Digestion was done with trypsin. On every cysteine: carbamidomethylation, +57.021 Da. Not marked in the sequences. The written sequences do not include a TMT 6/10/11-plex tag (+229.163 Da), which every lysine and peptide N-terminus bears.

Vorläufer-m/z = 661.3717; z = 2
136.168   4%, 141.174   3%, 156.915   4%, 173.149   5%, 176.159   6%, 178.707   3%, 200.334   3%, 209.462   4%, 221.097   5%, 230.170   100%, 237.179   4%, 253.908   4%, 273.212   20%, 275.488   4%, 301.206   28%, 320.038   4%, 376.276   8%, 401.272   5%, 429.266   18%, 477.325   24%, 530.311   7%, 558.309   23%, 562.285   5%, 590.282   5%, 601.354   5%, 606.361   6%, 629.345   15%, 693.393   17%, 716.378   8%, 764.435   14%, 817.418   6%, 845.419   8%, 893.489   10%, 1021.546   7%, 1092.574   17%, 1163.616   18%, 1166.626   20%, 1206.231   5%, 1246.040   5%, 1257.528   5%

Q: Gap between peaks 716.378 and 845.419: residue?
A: The observed gap, 129.041, agrees with the residue mass of glutamate (E), 129.043.

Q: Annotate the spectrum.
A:
ion	m/z
intact tag	230.17
a_1	273.21
b_1	301.21
y_1	376.28
a_2	401.27
b_2	429.27
y_2	477.33
a_3	530.31
b_3	558.31
a_4	601.35
y_3	606.36
b_4	629.35
y_4	693.39
b_5	716.38
y_5	764.44
b_6	845.42

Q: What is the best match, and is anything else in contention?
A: AQEASETK, probability 99%

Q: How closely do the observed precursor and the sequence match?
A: The theoretical m/z is 661.3718, which gives an error of -0.2 ppm.

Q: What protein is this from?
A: Mitogen-activated protein kinase kinase kinase 15 (MAP3K15, Q6ZN16), residues 1303 to 1310.